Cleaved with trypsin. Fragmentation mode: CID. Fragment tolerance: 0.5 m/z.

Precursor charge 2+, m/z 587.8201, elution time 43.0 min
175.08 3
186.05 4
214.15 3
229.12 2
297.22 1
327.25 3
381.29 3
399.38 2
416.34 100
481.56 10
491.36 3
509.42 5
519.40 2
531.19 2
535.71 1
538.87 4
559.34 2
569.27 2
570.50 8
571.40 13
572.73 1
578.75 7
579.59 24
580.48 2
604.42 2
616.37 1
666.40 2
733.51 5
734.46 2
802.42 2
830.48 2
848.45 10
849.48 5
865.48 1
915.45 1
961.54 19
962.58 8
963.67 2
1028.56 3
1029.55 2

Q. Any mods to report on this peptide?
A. No, none.

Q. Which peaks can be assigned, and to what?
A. 186.05 [a2] | 214.15 [b2] | 327.25 [b3] | 481.56 [y8++] | 491.36 [y4] | 571.40 [b5] | 578.75 [precursor-H2O++] | 666.40 [b6-H2O] | 733.51 [y6] | 734.46 [y6 13C] | 830.48 [y7-H2O] | 848.45 [y7] | 849.48 [y7 13C] | 961.54 [y8] | 962.58 [y8 13C] | 1028.56 [b9] | 1029.55 [b9 13C]

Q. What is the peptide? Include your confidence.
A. NVIDELSKEK
ID confidence: very high, 99%

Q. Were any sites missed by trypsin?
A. Yes: after K8 (1 in all).

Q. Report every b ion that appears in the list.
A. b2, b3, b5 and b9.

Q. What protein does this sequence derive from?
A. Non-neuronal cytoplasmic intermediate filament protein (CGI_10010873, K1PBC0), residues 132 to 141 (other genes whose proteins hold it: 3).

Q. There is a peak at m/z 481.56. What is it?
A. You are looking at y8++ at m/z 481.56, which corresponds to the last 8 residues (IDELSKEK), charge 2+.